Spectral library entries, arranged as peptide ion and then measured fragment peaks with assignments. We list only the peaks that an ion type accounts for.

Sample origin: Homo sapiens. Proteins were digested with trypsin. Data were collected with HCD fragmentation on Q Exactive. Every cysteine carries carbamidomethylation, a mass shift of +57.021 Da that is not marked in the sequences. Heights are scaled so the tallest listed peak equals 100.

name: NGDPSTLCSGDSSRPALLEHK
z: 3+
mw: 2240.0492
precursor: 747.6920
masses: [266.161, 268.130, 269.088, 270.072, 284.171, 286.139, 287.099, 569.320, 569.822, 652.328, 652.661, 655.349, 685.315, 690.351, 698.868, 778.875, 826.429, 826.919, 835.420, 835.925, 885.947, 886.451, 929.466, 968.986, 969.482, 977.989, 1035.492]
heights: [4, 7, 8, 18, 12, 3, 35, 3, 3, 39, 60, 4, 3, 4, 15, 31, 10, 8, 18, 25, 13, 23, 18, 9, 16, 100, 3]
label: ["y2-H2O+", "int(PST-H2O)", "b3-H2O+", "b3-NH3+", "y2+", "int(PST)", "b3+", "y10++", "y10++ iso1", "y18+++", "y18+++ iso1", "y12++", "b7+", "y13-NH3++", "y13++", "y14++", "y15-H2O++", "y15-NH3++", "y15++", "y15++ iso1", "y16++", "y16++ iso1", "y17++", "y18-H2O++", "y18-NH3++", "y18++", "y19++"]
Est. probability: 0.99